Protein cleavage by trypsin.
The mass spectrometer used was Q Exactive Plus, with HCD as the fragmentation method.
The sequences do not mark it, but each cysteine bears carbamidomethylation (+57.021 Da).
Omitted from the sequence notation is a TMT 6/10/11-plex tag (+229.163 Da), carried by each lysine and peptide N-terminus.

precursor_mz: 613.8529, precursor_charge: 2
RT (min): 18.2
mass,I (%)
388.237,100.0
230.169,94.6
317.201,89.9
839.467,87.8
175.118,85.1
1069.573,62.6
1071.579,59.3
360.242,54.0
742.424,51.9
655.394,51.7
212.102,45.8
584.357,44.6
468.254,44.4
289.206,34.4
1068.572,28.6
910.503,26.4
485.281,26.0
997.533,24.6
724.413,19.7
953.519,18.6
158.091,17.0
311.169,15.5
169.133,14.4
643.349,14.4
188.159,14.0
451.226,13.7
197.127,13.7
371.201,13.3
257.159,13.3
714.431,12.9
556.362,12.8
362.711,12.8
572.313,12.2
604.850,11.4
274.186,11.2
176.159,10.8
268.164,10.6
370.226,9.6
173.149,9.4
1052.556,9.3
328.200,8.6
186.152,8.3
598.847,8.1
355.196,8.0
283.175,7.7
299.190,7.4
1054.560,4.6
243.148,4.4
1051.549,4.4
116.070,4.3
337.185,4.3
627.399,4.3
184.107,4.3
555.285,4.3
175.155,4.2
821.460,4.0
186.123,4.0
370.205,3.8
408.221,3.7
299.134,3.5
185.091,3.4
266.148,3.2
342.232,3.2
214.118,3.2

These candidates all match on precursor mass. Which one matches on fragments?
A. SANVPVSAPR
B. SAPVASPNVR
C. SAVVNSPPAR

Select B (SAPVASPNVR). Matches among the b and y ions: 5 for A, 12 for B and 5 for C.

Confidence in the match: 0.99
Interpreted peaks:
- y1-17, 158.091
- internal PV-28, 169.133
- y1, 175.118
- internal PN-28, 184.107
- internal SP, 185.091
- internal NV-28, 186.123
- internal PV, 197.127
- internal PN, 212.102
- internal NV, 214.118
- cleaved tag, 230.169
- y2-17, 257.159
- internal APV, 268.164
- y2, 274.186
- a1, 289.206
- internal SPN, 299.134
- internal PNV, 311.169
- b1, 317.201
- internal PVAS, 355.196
- a2, 360.242
- y7-18^2, 362.711
- b2-18, 370.226
- y3-17, 371.201
- b2, 388.237
- y4-17, 468.254
- y4, 485.281
- y5-17, 555.285
- a4, 556.362
- y5, 572.313
- b4, 584.357
- precursor-18^2, 604.850
- a5, 627.399
- y6, 643.349
- b5, 655.394
- a6, 714.431
- b6-18, 724.413
- b6, 742.424
- b7-18, 821.460
- y9, 910.503
- b8, 953.519